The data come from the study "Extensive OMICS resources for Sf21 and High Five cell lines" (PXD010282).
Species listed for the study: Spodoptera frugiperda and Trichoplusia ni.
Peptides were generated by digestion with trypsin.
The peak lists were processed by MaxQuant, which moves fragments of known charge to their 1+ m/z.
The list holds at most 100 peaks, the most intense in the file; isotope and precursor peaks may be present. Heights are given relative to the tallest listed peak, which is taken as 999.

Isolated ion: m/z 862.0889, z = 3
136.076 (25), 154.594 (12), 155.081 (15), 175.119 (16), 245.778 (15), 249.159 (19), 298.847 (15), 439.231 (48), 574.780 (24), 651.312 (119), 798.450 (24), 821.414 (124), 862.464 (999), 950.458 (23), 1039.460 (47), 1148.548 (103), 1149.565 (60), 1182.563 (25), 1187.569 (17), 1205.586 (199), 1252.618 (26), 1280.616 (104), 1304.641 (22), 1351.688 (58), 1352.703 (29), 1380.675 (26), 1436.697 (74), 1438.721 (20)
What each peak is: y1 = 175.12; y3 = 439.23; y5 = 651.31; y7 = 821.41; y8 = 950.46; y10 = 1148.55; y10++ = 574.78; y11 = 1205.59; y12 = 1304.64; b8 = 1039.46; b11 = 1280.62; b13 = 1436.70; y11-H2O = 1187.57; a2 = 249.16; a11 = 1252.62; internal GP = 155.08; imm. Y = 136.08
Putative peptide: YLYDRC[Carbamidomethyl]PAVAAVGPTEGLPDYTR, probable
PTMs: carbamidomethylation on C6
Chemical formula: C115H174N30O36S
Calculated monoisotopic mass: 2583.2428 Da
Intensity explained: 44%
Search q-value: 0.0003
Measured neutral mass: 2583.245 Da
Residues whose order the peaks leave open: Y1-A8, V9-A11, P14-T15, G17-L18, P19-D20, Y21-T22